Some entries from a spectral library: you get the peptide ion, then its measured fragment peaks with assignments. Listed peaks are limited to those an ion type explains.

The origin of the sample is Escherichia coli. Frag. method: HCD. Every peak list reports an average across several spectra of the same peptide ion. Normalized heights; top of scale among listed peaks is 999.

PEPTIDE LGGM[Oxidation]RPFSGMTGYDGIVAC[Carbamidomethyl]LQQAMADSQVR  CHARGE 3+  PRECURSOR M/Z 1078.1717
- (136.076 322) [imm. Y]
- (175.119 473) [y1]
- (232.075 183) [internal AC[Carbamidomethyl]]
- (242.150 141) [internal LQ]
- (274.187 192) [y2]
- (341.218 137) [internal GIVA]
- (402.248 133) [y3]
- (460.233 273) [b9++]
- (489.279 575) [y4]
- (558.268 134) [y10-H2O++]
- (604.307 563) [y5]
- (675.342 677) [y6]
- (743.827 162) [b14++]
- (744.329 191) [b14++ isotope]
- (763.331 154) [b15-H2O++]
- (772.337 756) [b15++]
- (806.381 999) [y7]
- (819.879 136) [b16-H2O++]
- (828.882 390) [b16++]
- (862.414 129) [b8]
- (877.419 915) [y8]
- (913.936 142) [b18++]
- (914.440 176) [b18++ isotope]
- (988.463 230) [y9-NH3]
- (1005.473 813) [y9]
- (1050.488 239) [b10]
- (1115.517 135) [y10-H2O]
- (1116.520 220) [y10-NH3]
- (1133.533 662) [y10]
- (1151.530 193) [b11]
- (1208.573 128) [b12]
- (1246.613 379) [y11]
- (1406.648 470) [y12]
- (1477.685 493) [y13]
- (1576.744 211) [y14]
- (1656.742 143) [b16]
- (1657.767 147) [b16 isotope]
How sure: 0.90
Lower-ranked matches: LGGMRPFSGM[Oxidation]TGYDGIVAC[Carbamidomethyl]LQQAMADSQVR 0.10

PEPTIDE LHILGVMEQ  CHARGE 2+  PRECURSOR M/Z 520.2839
- (110.072 255) [imm. H]
- (130.050 786) [y1-NH3]
- (147.077 999) [y1]
- (251.150 451) [b2]
- (258.105 379) [y2-H2O]
- (364.235 389) [b3]
- (534.341 149) [b5]
- (633.409 487) [b6]
- (764.453 175) [b7]
How sure: 0.99